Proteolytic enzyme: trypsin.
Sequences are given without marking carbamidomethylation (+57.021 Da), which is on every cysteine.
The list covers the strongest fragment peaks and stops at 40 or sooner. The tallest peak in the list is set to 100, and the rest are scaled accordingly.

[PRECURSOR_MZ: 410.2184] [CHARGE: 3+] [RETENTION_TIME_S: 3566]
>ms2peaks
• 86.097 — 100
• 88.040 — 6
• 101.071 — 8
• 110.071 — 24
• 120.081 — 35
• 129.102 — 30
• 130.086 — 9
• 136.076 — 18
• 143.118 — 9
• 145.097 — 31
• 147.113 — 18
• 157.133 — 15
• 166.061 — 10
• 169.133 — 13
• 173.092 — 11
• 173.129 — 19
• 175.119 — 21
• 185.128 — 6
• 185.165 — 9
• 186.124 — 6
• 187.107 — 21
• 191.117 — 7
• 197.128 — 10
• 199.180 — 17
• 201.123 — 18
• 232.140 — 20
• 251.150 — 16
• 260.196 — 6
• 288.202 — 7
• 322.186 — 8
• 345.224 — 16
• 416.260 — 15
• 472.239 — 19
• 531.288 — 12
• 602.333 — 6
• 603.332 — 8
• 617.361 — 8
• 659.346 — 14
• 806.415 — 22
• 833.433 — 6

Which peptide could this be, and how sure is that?
TAIHFGADALGR
Probability correct: 99%

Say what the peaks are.
ion	m/z
imm(L/I)	86.097
imm(D)	88.040
imm(H)	110.071
imm(F)	120.081
a2	145.097
AI-CO internal	157.133
b2	173.092
y1	175.119
AI internal	185.128
y2	232.140
IH internal	251.150
AIH internal	322.186
y3	345.224
y4	416.260
y9^2+	472.239
y5	531.288
y7	659.346
y8	806.415

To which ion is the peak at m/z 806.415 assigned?
The peak at m/z 806.415 is assigned to y8, which represents the last 8 residues (FGADALGR), charge 1+.

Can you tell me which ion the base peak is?
Identity of m/z 86.097: imm(L/I) - the immonium ion of leucine or isoleucine.

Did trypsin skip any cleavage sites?
Missed sites: 0.